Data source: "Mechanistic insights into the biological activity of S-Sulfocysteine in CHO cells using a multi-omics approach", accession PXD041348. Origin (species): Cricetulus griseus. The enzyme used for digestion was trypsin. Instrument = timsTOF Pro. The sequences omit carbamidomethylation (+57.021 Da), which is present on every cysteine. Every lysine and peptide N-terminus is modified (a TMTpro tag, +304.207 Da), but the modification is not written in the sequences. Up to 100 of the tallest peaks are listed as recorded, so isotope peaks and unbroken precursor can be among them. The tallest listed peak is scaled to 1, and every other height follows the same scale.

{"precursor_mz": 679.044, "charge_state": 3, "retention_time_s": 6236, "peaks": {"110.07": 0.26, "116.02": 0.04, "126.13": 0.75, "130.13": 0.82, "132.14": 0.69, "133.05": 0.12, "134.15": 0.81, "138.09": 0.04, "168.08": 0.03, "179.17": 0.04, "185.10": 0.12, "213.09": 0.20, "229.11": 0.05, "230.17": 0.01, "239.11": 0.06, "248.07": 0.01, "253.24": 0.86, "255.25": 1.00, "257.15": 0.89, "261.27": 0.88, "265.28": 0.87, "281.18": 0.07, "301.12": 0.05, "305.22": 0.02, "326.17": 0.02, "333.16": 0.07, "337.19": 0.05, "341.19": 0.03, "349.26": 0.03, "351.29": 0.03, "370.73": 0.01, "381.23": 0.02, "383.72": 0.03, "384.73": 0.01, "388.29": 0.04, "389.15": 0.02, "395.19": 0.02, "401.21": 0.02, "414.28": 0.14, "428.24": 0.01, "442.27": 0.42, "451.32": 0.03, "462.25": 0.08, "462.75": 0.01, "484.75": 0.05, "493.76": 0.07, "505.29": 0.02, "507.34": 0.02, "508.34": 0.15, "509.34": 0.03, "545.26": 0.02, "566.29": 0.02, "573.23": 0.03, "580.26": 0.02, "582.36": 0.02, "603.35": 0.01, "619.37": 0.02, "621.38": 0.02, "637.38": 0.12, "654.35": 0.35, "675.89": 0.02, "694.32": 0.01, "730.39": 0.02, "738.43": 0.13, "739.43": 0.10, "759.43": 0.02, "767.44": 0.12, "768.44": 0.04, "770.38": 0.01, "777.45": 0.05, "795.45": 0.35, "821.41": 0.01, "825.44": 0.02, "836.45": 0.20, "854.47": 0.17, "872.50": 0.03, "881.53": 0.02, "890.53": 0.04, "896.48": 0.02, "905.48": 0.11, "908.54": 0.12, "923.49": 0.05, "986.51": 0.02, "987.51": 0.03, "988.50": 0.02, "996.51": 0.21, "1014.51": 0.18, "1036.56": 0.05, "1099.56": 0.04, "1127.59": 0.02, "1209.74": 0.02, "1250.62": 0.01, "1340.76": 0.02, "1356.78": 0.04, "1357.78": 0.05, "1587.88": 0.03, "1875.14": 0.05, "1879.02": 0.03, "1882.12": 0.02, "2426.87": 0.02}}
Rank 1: HPDISCILGTEGK, 99%
Modified residues: only the fixed ones | Chemical formula: C76[13C]14H149N19[15N]4O27S | Theoretical neutral mass: 2034.1065 Da | Backbone bonds with an ion: 10 of 12 | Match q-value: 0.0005 | Protein's organism: Cricetulus griseus | Precursor neutral mass: 2034.110 Da | Residues whose order the peaks leave open: P2-D3, C6-I7
Peak labels:
110.07 immonium H
126.13 tag reporter
130.13 tag reporter
132.14 tag reporter
134.15 tag reporter
305.22 whole tag
326.17 internal PDI
414.28 a1
442.27 b1
451.32 y1
508.34 y2
509.34 y2 M+1
573.23 internal PDISC
619.37 y3-H2O
637.38 y3
654.35 b3
738.43 y4
739.43 y4 M+1
767.44 b4
768.44 b4 M+1
777.45 y5-H2O
795.45 y5
836.45 b5-H2O
854.47 b5
890.53 y6-H2O
908.54 y6
1127.59 b7